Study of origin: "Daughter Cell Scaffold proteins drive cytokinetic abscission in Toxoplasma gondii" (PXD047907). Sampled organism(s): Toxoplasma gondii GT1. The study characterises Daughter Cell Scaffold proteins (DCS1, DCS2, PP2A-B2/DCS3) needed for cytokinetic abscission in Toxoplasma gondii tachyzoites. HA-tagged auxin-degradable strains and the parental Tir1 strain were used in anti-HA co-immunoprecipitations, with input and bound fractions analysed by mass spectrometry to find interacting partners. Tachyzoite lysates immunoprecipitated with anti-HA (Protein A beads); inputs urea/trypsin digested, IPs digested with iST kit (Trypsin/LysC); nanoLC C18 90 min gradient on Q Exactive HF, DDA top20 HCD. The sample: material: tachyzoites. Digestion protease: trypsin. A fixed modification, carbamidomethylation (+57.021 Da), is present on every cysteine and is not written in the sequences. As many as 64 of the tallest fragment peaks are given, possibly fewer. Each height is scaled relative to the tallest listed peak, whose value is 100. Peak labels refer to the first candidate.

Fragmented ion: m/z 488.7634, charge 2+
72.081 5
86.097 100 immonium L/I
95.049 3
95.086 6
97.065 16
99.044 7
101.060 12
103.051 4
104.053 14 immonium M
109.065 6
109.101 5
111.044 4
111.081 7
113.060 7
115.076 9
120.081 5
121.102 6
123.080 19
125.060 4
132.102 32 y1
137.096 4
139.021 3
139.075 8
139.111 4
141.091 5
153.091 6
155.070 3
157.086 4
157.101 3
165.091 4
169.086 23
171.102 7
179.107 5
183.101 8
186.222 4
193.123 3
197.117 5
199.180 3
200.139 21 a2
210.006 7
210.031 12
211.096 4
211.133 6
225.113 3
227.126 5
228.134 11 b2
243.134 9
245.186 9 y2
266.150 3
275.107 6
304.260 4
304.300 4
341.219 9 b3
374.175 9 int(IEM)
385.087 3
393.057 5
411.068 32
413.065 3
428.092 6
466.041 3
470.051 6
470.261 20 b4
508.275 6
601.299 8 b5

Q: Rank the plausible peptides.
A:
- NIIEMMLI	high, 99%

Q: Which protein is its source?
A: H/ACA ribonucleoprotein complex subunit 2 (TGGT1_236580, S7VZI5), residues 175 to 182.